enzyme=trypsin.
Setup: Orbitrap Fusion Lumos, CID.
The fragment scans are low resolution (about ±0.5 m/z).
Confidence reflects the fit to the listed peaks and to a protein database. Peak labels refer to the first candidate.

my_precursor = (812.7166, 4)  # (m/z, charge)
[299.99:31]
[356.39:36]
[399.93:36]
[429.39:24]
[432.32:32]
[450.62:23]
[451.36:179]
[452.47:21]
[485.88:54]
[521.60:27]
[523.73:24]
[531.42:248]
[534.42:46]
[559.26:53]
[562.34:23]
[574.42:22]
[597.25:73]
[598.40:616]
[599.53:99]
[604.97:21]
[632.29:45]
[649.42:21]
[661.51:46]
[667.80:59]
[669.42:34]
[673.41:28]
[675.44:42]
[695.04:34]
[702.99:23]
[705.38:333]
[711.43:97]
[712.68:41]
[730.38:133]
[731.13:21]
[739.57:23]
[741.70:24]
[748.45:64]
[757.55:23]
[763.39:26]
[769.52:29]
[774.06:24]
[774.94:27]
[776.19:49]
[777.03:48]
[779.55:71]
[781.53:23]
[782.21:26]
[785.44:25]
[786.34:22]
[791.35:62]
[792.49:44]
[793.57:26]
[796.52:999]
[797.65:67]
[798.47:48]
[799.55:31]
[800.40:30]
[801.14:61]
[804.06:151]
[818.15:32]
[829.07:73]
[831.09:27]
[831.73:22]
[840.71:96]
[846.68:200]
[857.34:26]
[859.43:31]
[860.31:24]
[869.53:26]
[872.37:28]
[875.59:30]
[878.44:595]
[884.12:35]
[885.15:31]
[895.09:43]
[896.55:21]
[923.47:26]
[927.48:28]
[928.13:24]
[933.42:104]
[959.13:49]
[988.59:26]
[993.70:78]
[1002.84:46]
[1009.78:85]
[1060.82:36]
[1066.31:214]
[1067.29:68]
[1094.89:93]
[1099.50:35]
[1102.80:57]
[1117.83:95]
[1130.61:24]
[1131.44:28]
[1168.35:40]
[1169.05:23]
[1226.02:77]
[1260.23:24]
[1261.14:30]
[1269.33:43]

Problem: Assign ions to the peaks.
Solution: y1 (451.36) | y1+i (452.47) | b2 (562.34) | y2 (598.40) | y2+i (599.53) | b3 (675.44) | y3 (711.43) | b9²⁺ (796.52) | b5 (875.59) | b6 (988.59) | b13²⁺ (1009.78) | b14²⁺ (1066.31) | b15²⁺ (1094.89) | y7 (1117.83)

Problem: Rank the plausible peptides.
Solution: (tmtpro)-EQIVTIGNK(tmtpro)PVETIGFDSIM(ox)K(tmtpro)
Estimated confidence: 99%
Other candidates: n/a